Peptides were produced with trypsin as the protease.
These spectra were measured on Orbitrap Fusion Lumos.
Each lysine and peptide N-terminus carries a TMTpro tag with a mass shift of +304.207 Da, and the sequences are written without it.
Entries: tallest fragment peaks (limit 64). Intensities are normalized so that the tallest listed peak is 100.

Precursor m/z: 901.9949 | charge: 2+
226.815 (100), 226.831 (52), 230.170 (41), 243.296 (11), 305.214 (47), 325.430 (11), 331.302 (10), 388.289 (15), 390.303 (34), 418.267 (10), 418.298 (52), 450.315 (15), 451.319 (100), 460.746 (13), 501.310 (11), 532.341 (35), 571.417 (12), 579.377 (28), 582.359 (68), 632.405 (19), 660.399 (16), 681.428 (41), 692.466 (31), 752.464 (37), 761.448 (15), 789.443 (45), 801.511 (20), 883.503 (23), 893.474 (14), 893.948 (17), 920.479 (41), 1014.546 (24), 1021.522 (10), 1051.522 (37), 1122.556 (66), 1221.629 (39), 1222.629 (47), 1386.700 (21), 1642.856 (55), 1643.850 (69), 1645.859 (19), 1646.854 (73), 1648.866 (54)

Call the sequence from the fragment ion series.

The precursor has m/z 901.9949 and charge 2+, which gives a neutral mass of 1801.975 Da.

y-ion ladder, read starting at the C-terminus, from H2O plus a proton (19.018):
y1 451.319: +432.301 = K(+304.21)
y2 582.359: +131.040 = M
y3 681.428: +99.069 = V
y4 752.464: +71.036 = A
y5 883.503: +131.039 = M
y6 1014.546: +131.043 = M
Whole peptide (MH+) minus the last y ion: 788.44 = a stretch that the mass alone does not identify

b series (read from the N-terminus; start 1.007, a proton):
b1 418.298: +417.291 = L/I with the terminal +304.21
b2 532.341: +114.043 = N
b3 660.399: +128.058 = Q
b4 789.443: +129.044 = E
b5 920.479: +131.036 = M
b6 1051.522: +131.043 = M
b7 1122.556: +71.034 = A
b8 1221.629: +99.073 = V
Subtract the last b ion from the whole peptide (MH+, less water): 563.34 = tentatively K(+304.21) + M, order unknown

So the match is LNQEMMAVMK, and its mass works out to 1801.975 Da. The mass differences alone cannot distinguish L from I.

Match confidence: confident, 99%
Fragment ions:
ion	m/z
cleaved tag	305.214
a1	390.303
b1	418.298
y1	451.319
b2	532.341
y2	582.359
a3	632.405
b3	660.399
y3	681.428
y4	752.464
a4	761.448
b4	789.443
y5	883.503
precursor-NH3²⁺	893.474
b5	920.479
y6	1014.546
b6	1051.522
b7	1122.556
b8	1221.629
b8+i	1222.629